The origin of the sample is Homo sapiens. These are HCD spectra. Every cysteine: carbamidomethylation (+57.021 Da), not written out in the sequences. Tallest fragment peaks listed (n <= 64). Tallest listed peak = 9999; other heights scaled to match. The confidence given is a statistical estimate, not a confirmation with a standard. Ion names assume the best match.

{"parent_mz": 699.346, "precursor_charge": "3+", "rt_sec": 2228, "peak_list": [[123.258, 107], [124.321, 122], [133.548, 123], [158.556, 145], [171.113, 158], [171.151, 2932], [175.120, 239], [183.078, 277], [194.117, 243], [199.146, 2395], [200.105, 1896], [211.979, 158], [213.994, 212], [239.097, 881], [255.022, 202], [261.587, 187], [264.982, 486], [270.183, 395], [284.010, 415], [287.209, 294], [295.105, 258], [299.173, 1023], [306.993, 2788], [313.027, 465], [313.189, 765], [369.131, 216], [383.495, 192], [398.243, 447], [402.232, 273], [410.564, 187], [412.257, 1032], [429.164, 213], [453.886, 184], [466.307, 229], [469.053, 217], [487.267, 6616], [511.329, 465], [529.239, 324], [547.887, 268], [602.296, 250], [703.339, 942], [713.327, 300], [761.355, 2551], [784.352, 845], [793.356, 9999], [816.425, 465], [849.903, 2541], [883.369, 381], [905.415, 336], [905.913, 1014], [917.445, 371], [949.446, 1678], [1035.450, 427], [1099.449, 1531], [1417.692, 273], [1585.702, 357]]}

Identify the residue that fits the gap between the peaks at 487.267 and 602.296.
Spacing 115.029 -> aspartate (D), residue mass 115.027.

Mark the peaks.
[(175.120, "y(1)"), (487.267, "y(4)"), (602.296, "y(5)"), (703.339, "y(6)"), (816.425, "y(7)"), (1585.702, "y(14)"), (793.356, "y(14)²⁺"), (849.903, "y(15)²⁺"), (949.446, "y(17)²⁺"), (199.146, "b(2)"), (270.183, "b(3)"), (398.243, "b(4)"), (511.329, "b(5)"), (761.355, "y(14)-CH4SO²⁺"), (784.352, "y(14)-H2O²⁺"), (905.415, "y(16)-NH3²⁺"), (917.445, "y(17)-CH4SO²⁺"), (171.151, "a(2)"), (171.113, "internal VA"), (200.105, "internal AQ"), (299.173, "internal VAQ"), (313.189, "internal AQL"), (412.257, "internal VAQL"), (429.164, "internal PSED")]

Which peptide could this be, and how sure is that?
VVAQLPSEDM(+15.99)GHLTDPQSR, 0.99